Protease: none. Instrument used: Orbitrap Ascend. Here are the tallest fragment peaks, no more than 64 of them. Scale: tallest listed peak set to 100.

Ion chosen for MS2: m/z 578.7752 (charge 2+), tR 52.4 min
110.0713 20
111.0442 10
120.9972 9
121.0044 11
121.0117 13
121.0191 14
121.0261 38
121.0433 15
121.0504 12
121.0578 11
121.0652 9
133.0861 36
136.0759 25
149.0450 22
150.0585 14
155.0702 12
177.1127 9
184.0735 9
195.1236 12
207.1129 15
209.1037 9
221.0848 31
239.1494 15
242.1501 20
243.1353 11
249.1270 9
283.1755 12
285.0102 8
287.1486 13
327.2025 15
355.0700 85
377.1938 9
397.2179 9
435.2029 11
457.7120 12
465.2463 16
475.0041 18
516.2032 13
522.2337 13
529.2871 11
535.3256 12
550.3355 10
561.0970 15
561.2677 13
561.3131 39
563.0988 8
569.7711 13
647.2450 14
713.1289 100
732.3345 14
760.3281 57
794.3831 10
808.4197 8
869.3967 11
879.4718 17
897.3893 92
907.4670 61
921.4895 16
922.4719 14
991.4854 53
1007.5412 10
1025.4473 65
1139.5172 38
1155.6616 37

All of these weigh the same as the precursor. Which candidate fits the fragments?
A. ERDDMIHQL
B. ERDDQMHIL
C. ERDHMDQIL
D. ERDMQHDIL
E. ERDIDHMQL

A

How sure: very likely, 95%
Peak labels:
imm. H	110.0713
y2-H2O	242.1501
y2-NH3	243.1353
y3	397.2179
b4	516.2032
precursor-H2O 2+	569.7711
b5	647.2450
a6	732.3345
b6	760.3281
a7	869.3967
b7	897.3893
b8	1025.4473